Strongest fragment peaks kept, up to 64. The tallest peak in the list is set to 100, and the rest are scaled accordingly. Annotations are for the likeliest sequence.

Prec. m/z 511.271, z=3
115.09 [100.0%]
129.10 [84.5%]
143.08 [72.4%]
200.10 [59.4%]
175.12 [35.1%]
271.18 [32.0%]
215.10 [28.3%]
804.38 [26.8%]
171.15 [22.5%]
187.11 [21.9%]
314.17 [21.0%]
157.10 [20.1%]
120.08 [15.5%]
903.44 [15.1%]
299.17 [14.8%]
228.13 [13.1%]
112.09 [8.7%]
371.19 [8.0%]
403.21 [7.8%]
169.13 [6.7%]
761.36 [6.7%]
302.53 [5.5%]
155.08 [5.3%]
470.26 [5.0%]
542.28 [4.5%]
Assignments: y1 +R (175.12), y4 +GGN (403.21), b2 +AA (143.08), b3 +G (200.10), b4 +V (299.17), y5-NH3 (542.28), y7-NH3 (804.38), y8-NH3 (903.44), a2 (115.09), a4 (271.18), internal-GV-CO (129.10), internal-GV (157.10), internal-VD-CO (187.11), internal-VD (215.10), internal-AGV (228.13), internal-VVD (314.17), internal-GVVD (371.19), immonium R-NH3 (112.09), immonium F (120.08)
Proposed peptides: {"AAGVVDVVFDRGGNR": "90%"}
Modified residues: none
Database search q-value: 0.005
Measured neutral mass: 1530.791 Da

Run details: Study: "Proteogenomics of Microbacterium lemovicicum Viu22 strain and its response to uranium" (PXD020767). The sample was sourced from Microbacterium sp. LEw-1055. Conditions of this sample: strain: Viu22. The proteins underwent trypsin digestion. Acquired on Q Exactive HF.